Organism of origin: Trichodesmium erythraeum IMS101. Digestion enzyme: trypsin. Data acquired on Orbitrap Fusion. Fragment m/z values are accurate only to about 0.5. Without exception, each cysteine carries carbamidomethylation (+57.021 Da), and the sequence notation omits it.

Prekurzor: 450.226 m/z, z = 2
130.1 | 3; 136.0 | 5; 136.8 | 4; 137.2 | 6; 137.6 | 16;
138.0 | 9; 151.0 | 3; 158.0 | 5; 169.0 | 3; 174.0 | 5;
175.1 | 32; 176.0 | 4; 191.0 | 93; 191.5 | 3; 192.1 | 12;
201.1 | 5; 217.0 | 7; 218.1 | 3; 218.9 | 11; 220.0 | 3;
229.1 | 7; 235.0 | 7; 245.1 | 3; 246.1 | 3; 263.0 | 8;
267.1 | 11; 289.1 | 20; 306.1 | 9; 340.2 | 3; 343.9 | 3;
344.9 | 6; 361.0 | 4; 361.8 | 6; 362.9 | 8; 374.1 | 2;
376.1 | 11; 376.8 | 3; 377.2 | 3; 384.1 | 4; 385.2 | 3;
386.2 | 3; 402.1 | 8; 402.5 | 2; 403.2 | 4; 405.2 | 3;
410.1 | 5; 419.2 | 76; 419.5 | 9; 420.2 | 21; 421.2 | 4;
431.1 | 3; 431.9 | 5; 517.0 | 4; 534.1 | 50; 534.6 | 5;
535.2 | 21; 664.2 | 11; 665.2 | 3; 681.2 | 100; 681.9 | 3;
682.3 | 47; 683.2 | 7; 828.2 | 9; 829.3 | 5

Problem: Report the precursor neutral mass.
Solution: 898.437 Da; that is (m/z − 1.00728) times 2.

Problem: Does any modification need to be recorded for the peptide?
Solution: Negative.

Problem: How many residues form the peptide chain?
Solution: Its length is 7 residues.

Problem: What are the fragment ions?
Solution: 175.1 [y1], 306.1 [y2], 419.2 [y3], 534.1 [y4], 681.2 [y5], 828.2 [y6], 218.9 [b2], 158.0 [y1-17], 289.1 [y2-17], 664.2 [y5-17], 201.1 [b2-18], 191.0 [a2], 665.2 [y5-17 iso1], 829.3 [y6 iso1]

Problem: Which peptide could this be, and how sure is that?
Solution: AFFDLMR
How sure: 0.99